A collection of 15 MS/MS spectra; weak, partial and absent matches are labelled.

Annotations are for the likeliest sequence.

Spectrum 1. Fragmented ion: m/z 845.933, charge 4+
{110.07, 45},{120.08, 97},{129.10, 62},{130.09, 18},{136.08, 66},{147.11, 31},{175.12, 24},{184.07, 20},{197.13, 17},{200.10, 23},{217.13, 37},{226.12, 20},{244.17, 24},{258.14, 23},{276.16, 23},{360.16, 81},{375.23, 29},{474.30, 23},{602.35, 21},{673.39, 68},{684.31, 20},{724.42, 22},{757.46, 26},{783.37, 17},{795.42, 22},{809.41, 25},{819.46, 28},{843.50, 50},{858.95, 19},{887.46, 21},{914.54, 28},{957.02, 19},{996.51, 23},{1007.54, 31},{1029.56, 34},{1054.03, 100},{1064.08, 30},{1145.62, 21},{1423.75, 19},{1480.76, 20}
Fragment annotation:
* 110.07 = H immonium
* 120.08 = F immonium
* 129.10 = y1-H2O
* 130.09 = y1-NH3
* 136.08 = Y immonium
* 147.11 = y1
* 200.10 = int(AQ)
* 258.14 = y2-H2O
* 276.16 = y2
* 360.16 = int(DPF)
* 375.23 = y3
* 474.30 = y4
* 602.35 = y5
* 673.39 = y6
* 809.41 = b15²⁺
* 819.46 = b7
* 843.50 = y8
* 858.95 = b16²⁺
* 887.46 = b17²⁺
* 914.54 = y9
* 996.51 = b19²⁺
* 1029.56 = y10
* 1054.03 = b20²⁺
* 1423.75 = b13
* 1480.76 = b14
Likeliest peptide: GIRPFTFYEGGVVGHVGFADPFDAGLAQVVEK as its M+1 isotope
Estimated probability: 99%
Modifications: none | Molecular formula: C158H231N39O44 | Monoisotopic mass: 3378.7037 Da | Precursor neutral mass: 3379.703 Da (M+1 peak)

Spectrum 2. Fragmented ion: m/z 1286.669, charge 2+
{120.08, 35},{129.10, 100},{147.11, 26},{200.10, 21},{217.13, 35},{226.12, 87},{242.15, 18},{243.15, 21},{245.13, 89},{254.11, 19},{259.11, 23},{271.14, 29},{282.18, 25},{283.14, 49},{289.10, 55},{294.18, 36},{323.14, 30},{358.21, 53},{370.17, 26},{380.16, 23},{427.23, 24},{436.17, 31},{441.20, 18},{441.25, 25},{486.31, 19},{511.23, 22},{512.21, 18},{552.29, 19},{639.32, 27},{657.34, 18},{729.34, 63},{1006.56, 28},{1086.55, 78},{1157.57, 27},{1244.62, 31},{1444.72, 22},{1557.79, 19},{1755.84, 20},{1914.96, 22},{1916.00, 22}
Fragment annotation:
* 120.08 = F immonium
* 129.10 = y1-H2O
* 147.11 = y1
* 200.10 = b2
* 217.13 = int(PF-CO)
* 243.15 = a3
* 245.13 = int(PF)
* 254.11 = b3-NH3
* 259.11 = int(SGN)
* 271.14 = b3
* 289.10 = int(C(cam)Q)
* 294.18 = y2
* 358.21 = int(PFI)
* 436.17 = int(C(cam)QF)
* 441.25 = y3
* 486.31 = int(KPFI)
* 511.23 = b6-H2O
* 512.21 = b6-NH3
* 552.29 = y4-NH3
* 639.32 = b7-H2O
* 657.34 = b7
* 729.34 = y5
* 1086.55 = y8
* 1157.57 = y9
* 1244.62 = y10
* 1444.72 = y12
* 1557.79 = y13
Likeliest peptide: QAASGNKPFILSLSAPFIC(cam)QFFK as its M+1 isotope
Estimated probability: 99%
Modifications: carbamidomethylation on C19 | Molecular formula: C121H183N29O31S | Monoisotopic mass: 2570.3356 Da | Precursor neutral mass: 2571.323 Da (M+1 peak)

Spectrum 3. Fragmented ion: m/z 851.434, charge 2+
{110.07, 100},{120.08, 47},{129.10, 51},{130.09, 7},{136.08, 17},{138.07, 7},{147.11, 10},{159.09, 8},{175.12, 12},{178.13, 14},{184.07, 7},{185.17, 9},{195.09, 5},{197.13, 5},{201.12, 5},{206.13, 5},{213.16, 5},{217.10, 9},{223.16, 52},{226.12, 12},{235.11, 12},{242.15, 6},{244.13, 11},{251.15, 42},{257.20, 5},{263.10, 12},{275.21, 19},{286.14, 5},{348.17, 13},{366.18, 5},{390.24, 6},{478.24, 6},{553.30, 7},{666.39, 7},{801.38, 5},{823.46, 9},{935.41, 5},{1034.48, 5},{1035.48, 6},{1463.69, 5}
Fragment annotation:
* 110.07 = H immonium
* 120.08 = F immonium
* 129.10 = y1-H2O
* 130.09 = y1-NH3
* 136.08 = Y immonium
* 147.11 = y1
* 185.17 = int(VL-CO)
* 213.16 = int(VL)
* 217.10 = int(FS-H2O)
* 223.16 = a2
* 235.11 = int(FS)
* 244.13 = int(DK)
* 251.15 = b2
* 257.20 = y2-H2O
* 275.21 = y2
* 286.14 = int(LDG)
* 348.17 = b3-H2O
* 366.18 = b3
* 390.24 = y3
* 553.30 = y4
* 666.39 = y5
* 935.41 = b8
* 1034.48 = b9
* 1035.48 = b9 13C
Likeliest peptide: HLDGMFSFVLYDKK as its M+2 isotope
Estimated probability: 99%
Modifications: none | Molecular formula: C80H118N18O21S | Monoisotopic mass: 1698.8440 Da | Precursor neutral mass: 1700.853 Da (M+2 peak)

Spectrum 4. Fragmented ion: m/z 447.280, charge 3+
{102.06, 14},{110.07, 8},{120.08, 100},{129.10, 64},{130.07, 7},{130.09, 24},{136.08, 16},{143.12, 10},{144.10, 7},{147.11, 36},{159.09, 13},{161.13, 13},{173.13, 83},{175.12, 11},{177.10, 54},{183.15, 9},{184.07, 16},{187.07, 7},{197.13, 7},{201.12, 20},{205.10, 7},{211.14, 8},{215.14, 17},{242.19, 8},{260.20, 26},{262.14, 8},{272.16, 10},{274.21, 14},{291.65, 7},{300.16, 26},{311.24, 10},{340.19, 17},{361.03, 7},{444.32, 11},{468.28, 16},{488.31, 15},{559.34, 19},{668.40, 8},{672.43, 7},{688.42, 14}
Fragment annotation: none
Likeliest peptide: unknown
Precursor neutral mass: 1338.818 Da

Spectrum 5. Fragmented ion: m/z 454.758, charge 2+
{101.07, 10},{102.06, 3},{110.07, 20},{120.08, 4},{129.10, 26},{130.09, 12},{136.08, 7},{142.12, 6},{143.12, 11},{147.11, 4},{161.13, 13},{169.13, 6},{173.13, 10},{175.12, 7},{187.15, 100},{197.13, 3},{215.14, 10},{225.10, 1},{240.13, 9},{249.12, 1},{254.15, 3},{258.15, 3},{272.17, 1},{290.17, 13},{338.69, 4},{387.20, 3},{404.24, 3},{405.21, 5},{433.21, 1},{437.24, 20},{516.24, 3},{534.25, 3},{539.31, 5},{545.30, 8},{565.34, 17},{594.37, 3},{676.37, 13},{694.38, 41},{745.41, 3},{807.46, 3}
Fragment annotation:
* 102.06 = E immonium
* 120.08 = F immonium
* 129.10 = y1-H2O
* 130.09 = y1-NH3
* 147.11 = y1
* 187.15 = a2
* 197.13 = b2-H2O
* 215.14 = b2
* 240.13 = int(EK-H2O)
* 258.15 = int(EK)
* 290.17 = y2
* 338.69 = y5-H2O²⁺
* 387.20 = int(EKF-H2O)
* 404.24 = y6²⁺
* 405.21 = int(EKF)
* 437.24 = y3
* 565.34 = y4
* 676.37 = y5-H2O
* 694.38 = y5
* 807.46 = y6
Likeliest peptide: TIEKFE(me)K
Estimated probability: 90%
Modifications: methylation on E6 | Molecular formula: C42H69N9O13 | Monoisotopic mass: 907.5015 Da | Precursor neutral mass: 907.501 Da

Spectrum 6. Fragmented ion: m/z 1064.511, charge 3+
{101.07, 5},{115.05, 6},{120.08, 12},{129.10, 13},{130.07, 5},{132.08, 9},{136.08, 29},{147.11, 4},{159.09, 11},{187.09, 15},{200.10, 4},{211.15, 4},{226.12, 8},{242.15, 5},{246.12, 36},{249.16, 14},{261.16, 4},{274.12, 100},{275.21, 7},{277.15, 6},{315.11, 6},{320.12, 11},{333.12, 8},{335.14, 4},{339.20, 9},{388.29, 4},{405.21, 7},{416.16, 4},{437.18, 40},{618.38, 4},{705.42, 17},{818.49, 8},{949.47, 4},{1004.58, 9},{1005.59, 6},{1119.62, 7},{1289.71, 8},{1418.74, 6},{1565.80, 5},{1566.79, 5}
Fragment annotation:
* 101.07 = Q immonium
* 120.08 = F immonium
* 129.10 = y1-H2O
* 136.08 = Y immonium
* 147.11 = y1
* 159.09 = W immonium
* 200.10 = int(QA)
* 242.15 = int(IQ)
* 246.12 = a2
* 249.16 = int(YI-CO)
* 261.16 = int(LF)
* 274.12 = b2
* 275.21 = y2
* 277.15 = int(YI)
* 315.11 = int(ATC(cam)-H2O)
* 333.12 = int(ATC(cam))
* 388.29 = y3
* 405.21 = int(YIQ)
* 437.18 = b3
* 618.38 = y5
* 705.42 = y6
* 818.49 = y7
* 1004.58 = y8
* 1119.62 = y9
* 1289.71 = y11
* 1418.74 = y12
* 1565.80 = y13
* 1566.79 = y13 13C
Likeliest peptide: SWYIQATC(cam)ATTGDGLFEGLDWLSTELKK as its M+1 isotope
Estimated probability: 50%
Could also be: SWYIQ(deam)ATC(cam)ATTGDGLFEGLDWLSTELKK (confidence 40%)
Precursor neutral mass: 3190.511 Da (M+1 peak)

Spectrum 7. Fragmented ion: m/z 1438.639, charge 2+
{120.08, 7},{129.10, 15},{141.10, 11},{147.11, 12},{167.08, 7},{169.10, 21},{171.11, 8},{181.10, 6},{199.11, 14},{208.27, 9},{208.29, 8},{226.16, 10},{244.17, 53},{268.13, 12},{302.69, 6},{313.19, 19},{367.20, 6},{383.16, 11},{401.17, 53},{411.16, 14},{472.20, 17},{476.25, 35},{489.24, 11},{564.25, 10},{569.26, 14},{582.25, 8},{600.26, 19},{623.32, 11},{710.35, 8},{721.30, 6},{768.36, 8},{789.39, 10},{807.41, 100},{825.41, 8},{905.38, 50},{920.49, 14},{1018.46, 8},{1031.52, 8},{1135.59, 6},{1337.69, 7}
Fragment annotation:
* 120.08 = F immonium
* 129.10 = y1-H2O
* 141.10 = a2
* 147.11 = y1
* 169.10 = b2
* 171.11 = int(PT-CO)
* 181.10 = int(PT-H2O)
* 199.11 = int(PT)
* 226.16 = y2-H2O
* 244.17 = y2
* 313.19 = y3-H3PO4
* 367.20 = b4
* 401.17 = int(PTSD)
* 411.16 = y3
* 472.20 = int(PTSDA)
* 476.25 = y4-H3PO4
* 569.26 = b6
* 600.26 = int(PTSDAQ)
* 623.32 = y5-H3PO4
* 710.35 = y6-H3PO4
* 721.30 = y5
* 768.36 = b8
* 807.41 = y7-H3PO4
* 905.38 = y7
* 920.49 = y8-H3PO4
* 1018.46 = y8
* 1135.59 = y10-H3PO4
* 1337.69 = y12-H3PO4
Likeliest peptide: PAPTSDAQSSQADNATTSQLPSFYS(ph)PK
Estimated probability: 99%
Modifications: phosphorylation on S25 | Molecular formula: C119H183N32O49P | Monoisotopic mass: 2875.2549 Da | Precursor neutral mass: 2875.263 Da | Cleavage: one end was not made by the enzyme

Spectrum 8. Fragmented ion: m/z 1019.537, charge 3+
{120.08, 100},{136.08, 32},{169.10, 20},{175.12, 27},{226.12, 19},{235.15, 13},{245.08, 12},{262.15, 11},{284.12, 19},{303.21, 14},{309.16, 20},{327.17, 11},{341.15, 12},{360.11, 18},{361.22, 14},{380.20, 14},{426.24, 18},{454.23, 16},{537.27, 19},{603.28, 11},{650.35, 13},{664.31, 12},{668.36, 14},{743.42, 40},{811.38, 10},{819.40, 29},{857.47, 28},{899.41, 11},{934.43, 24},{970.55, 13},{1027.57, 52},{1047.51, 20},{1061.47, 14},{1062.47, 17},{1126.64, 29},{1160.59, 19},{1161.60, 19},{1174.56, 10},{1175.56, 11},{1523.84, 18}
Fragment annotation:
* 120.08 = F immonium
* 136.08 = Y immonium
* 169.10 = int(PA)
* 175.12 = y1
* 226.12 = int(PAG)
* 235.15 = a2
* 262.15 = y2
* 327.17 = int(PAGT)
* 341.15 = int(PADG)
* 361.22 = y3
* 454.23 = int(PADGI)
* 603.28 = b6
* 743.42 = y6
* 857.47 = y7
* 970.55 = y8
* 1027.57 = y9
* 1126.64 = y10
* 1523.84 = y15
Likeliest peptide: YVPADGITLPDGSFVPAGTAVGLNPWVVSR as its M+1 isotope
Estimated probability: 90%
Modifications: none | Molecular formula: C141H215N35O41 | Monoisotopic mass: 3054.5815 Da | Precursor neutral mass: 3055.589 Da (M+1 peak)

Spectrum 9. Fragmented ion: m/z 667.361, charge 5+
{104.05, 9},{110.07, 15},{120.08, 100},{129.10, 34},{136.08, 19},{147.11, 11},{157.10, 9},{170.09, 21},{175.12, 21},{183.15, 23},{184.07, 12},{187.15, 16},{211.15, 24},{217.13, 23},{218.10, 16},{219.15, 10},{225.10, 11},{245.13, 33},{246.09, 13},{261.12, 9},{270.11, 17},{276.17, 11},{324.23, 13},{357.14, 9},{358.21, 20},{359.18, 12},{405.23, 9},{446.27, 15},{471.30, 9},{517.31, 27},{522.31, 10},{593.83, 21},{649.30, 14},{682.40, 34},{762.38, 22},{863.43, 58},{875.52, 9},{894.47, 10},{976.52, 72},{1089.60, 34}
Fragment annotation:
* 104.05 = M immonium
* 110.07 = H immonium
* 120.08 = F immonium
* 129.10 = y1-H2O
* 136.08 = Y immonium
* 147.11 = y1
* 218.10 = a2
* 246.09 = b2
* 270.11 = int(PGD)
* 324.23 = int(LIP)
* 357.14 = int(SPGD)
* 359.18 = b3
* 446.27 = y7-NH3²⁺
* 682.40 = y5
* 875.52 = y15²⁺
Likeliest peptide: NMIYGAGAFVSPGDSLAIIAHHAQLIPYFKK as its M+3 isotope
Estimated probability: 60%
Precursor neutral mass: 3331.769 Da (M+3 peak)

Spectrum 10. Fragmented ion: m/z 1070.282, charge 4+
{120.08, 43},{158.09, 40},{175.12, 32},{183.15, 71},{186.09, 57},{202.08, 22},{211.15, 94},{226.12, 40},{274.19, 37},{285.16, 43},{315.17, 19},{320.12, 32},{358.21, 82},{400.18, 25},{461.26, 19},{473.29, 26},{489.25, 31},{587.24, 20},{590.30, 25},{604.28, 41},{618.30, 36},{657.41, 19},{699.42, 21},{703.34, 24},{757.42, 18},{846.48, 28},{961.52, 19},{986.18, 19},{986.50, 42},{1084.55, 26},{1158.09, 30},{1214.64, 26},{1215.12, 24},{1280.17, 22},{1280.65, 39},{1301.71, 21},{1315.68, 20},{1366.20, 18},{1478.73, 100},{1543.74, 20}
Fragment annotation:
* 120.08 = F immonium
* 158.09 = a2
* 175.12 = y1
* 183.15 = int(PL-CO)
* 186.09 = b2
* 211.15 = int(PL)
* 226.12 = int(PQ)
* 274.19 = y2
* 285.16 = b3
* 320.12 = int(DFG)
* 358.21 = int(PLF)
* 400.18 = b4
* 489.25 = int(PLFM)
* 587.24 = b6-NH3
* 604.28 = b6
* 618.30 = int(PLFME)
* 703.34 = b7
* 757.42 = y7
* 1084.55 = y19²⁺
* 1158.09 = y20²⁺
* 1214.64 = y21²⁺
* 1280.17 = y22²⁺
* 1315.68 = y23²⁺
* 1366.20 = y24²⁺
Likeliest peptide: NAVDFGVPLFMEPQTAMLFAQC(cam)MAEKLPRPEGIPSEVR as its M+2 isotope
Estimated probability: 85%
Modifications: carbamidomethylation on C22 | Molecular formula: C190H299N49O55S4 | Monoisotopic mass: 4275.0989 Da | Precursor neutral mass: 4277.099 Da (M+2 peak)

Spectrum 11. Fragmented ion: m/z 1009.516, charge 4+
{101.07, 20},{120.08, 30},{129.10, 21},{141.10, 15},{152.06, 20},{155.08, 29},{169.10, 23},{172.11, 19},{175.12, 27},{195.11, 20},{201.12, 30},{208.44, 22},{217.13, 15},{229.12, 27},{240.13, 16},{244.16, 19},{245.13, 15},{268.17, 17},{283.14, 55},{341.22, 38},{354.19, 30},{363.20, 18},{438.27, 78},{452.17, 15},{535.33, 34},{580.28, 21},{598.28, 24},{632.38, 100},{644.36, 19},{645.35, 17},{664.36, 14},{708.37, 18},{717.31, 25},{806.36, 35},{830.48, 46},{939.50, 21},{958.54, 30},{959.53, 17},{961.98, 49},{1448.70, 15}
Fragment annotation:
* 101.07 = Q immonium
* 120.08 = F immonium
* 129.10 = y1-H2O
* 141.10 = int(AP-CO)
* 155.08 = int(PG)
* 169.10 = int(AP)
* 195.11 = int(PP)
* 217.13 = int(PF-CO)
* 244.16 = y2
* 245.13 = int(PF)
* 268.17 = y5²⁺
* 283.14 = int(PGQ)
* 341.22 = y3
* 354.19 = b3-H3PO4
* 363.20 = int(PPPA)
* 438.27 = y4
* 452.17 = b3
* 535.33 = y5
* 632.38 = y6
* 708.37 = b7-H3PO4
* 717.31 = b6-H2O
* 806.36 = b7
* 830.48 = y8
* 939.50 = y19²⁺
* 958.54 = y10
* 1448.70 = b13
Likeliest peptide: RNT(ph)PSVAPLTSPFPGQPGIASPPPAGPFQQGAPTPPPPPK as its M+2 isotope
Estimated probability: 85%
Modifications: phosphorylation on T3 | Molecular formula: C182H279N48O54P | Monoisotopic mass: 4032.0299 Da | Precursor neutral mass: 4034.035 Da (M+2 peak)

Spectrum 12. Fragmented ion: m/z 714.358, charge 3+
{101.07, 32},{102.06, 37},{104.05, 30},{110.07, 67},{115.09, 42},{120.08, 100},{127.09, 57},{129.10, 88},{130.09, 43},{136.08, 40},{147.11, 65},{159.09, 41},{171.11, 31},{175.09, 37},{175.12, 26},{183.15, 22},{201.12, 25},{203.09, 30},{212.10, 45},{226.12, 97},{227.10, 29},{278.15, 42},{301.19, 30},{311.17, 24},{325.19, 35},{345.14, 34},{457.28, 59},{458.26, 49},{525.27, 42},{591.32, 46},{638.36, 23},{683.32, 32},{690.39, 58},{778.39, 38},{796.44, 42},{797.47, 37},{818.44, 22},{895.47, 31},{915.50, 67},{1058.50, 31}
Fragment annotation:
* 101.07 = Q immonium
* 102.06 = E immonium
* 104.05 = M immonium
* 110.07 = H immonium
* 129.10 = y1-H2O
* 130.09 = y1-NH3
* 147.11 = y1
* 175.09 = a2
* 203.09 = b2
* 278.15 = y2
* 325.19 = int(PQV)
* 458.26 = y8²⁺
* 525.27 = int(PQVAE)
* 591.32 = y5
* 683.32 = b6
* 690.39 = y6
* 778.39 = b7-H2O
* 818.44 = y7
* 895.47 = b8
* 915.50 = y8
Likeliest peptide: AMLE(me)HSLVESDPQVAEIMK
Estimated probability: 85%
Modifications: methylation on E4 | Molecular formula: C92H153N23O31S2 | Monoisotopic mass: 2140.0544 Da | Precursor neutral mass: 2140.052 Da

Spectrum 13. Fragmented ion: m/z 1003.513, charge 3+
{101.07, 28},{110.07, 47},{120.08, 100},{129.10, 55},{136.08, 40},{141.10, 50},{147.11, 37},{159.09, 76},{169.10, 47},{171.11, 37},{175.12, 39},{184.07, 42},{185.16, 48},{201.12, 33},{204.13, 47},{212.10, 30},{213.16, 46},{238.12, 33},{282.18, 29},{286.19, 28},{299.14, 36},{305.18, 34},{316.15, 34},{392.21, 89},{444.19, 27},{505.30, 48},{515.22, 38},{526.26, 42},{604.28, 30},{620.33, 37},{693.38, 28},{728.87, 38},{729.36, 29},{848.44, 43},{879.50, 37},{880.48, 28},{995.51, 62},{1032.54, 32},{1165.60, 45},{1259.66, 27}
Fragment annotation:
* 120.08 = F immonium
* 129.10 = y1-H2O
* 147.11 = y1
* 185.16 = a2
* 204.13 = y2
* 213.16 = b2
* 282.18 = b3-H2O
* 299.14 = int(SPN)
* 305.18 = y3
* 316.15 = int(DIS)
* 392.21 = y4
* 505.30 = y5
* 526.26 = int(PNSNL)
* 604.28 = int(PTGSNF)
* 620.33 = y6
* 848.44 = y8
* 995.51 = y9
* 1165.60 = y11
Likeliest peptide: VLSPNSNLITEAPTGSNFGLFDLDISTGK as its M+1 isotope
Estimated probability: 70%
Could also be: VLSPN(deam)SNLITEAPTGSNFGLFDLDISTGK (confidence 10%); VLSPNSN(deam)LITEAPTGSNFGLFDLDISTGK (confidence 5%); VLSPNSNLITEAPTGSN(deam)FGLFDLDISTGK (confidence 5%)
Precursor neutral mass: 3007.517 Da (M+1 peak)

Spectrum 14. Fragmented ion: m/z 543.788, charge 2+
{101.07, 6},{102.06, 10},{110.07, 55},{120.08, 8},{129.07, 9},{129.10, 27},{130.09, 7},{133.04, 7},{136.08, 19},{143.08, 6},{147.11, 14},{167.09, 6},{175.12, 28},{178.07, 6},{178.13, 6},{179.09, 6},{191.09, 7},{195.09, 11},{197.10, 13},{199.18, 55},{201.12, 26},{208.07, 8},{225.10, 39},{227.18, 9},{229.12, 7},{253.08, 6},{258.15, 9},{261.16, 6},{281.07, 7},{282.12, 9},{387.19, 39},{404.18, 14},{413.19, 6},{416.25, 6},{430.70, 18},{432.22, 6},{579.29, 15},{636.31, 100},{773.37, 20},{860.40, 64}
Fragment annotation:
* 101.07 = Q immonium
* 102.06 = E immonium
* 110.07 = H immonium
* 120.08 = F immonium
* 167.09 = int(HG-CO)
* 175.12 = y1
* 195.09 = int(HG)
* 197.10 = int(SH-CO)
* 199.18 = a2
* 201.12 = int(IS)
* 225.10 = int(SH)
* 227.18 = b2
* 282.12 = int(SHG)
* 387.19 = y6²⁺
* 430.70 = y7²⁺
* 432.22 = y3
* 579.29 = y4
* 636.31 = y5
* 773.37 = y6
* 860.40 = y7
Likeliest peptide: LISHGFQER
Estimated probability: 99%
Modifications: none | Molecular formula: C48H75N15O14 | Monoisotopic mass: 1085.5618 Da | Precursor neutral mass: 1085.561 Da | Cleavage: one end was not made by the enzyme

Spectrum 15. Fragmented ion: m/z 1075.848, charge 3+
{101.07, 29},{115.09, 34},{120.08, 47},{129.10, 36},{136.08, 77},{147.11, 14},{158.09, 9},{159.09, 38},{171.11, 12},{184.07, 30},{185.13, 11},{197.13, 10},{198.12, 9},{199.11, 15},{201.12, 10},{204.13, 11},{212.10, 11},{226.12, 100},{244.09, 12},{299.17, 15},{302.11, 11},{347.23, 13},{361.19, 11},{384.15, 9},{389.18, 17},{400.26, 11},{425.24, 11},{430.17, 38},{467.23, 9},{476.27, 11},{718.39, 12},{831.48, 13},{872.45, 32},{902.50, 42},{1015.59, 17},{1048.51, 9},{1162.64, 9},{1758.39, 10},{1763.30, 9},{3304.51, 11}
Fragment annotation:
* 101.07 = Q immonium
* 120.08 = F immonium
* 129.10 = y1-H2O
* 136.08 = Y immonium
* 147.11 = y1
* 159.09 = W immonium
* 171.11 = int(PT-CO)
* 198.12 = int(PQ-CO)
* 199.11 = int(PT)
* 201.12 = int(VT)
* 212.10 = int(PN)
* 226.12 = int(PQ)
* 244.09 = int(DQ)
* 302.11 = b2
* 347.23 = y3
* 384.15 = int(GPND)
* 389.18 = int(PQY)
* 430.17 = b3
* 476.27 = y4
* 718.39 = y6
* 831.48 = y7
* 872.45 = y16²⁺
* 902.50 = y8
* 1015.59 = y9
Likeliest peptide: WDQVTDFSN(deam)PQYPTGPNDFLALLEESLK
Estimated probability: 40%
Could also be: WDQVTDFSNPQYPTGPNDFLALLEESLK as its M+1 isotope (confidence 35%); WDQVTDFSNPQ(deam)YPTGPNDFLALLEESLK (confidence 10%)
Precursor neutral mass: 3224.522 Da

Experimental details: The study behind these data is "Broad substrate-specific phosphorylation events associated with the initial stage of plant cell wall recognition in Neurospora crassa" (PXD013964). Taxonomy: Neurospora crassa. The study asks how Neurospora crassa changes protein phosphorylation in the first minutes after sensing plant cell wall-related sugars. Sucrose-grown wild-type mycelium was starved briefly, then shifted for 2 min to D-galacturonic acid plus L-rhamnose, D-glucose, D-xylose, cellobiose or glucomannodextrins, or kept for 1 h without carbon, with 4 biological replicates. Global proteome and IMAC-enriched phosphoproteome were measured label-free. The protease used was trypsin. Measurements were performed with Q Exactive as the instrument.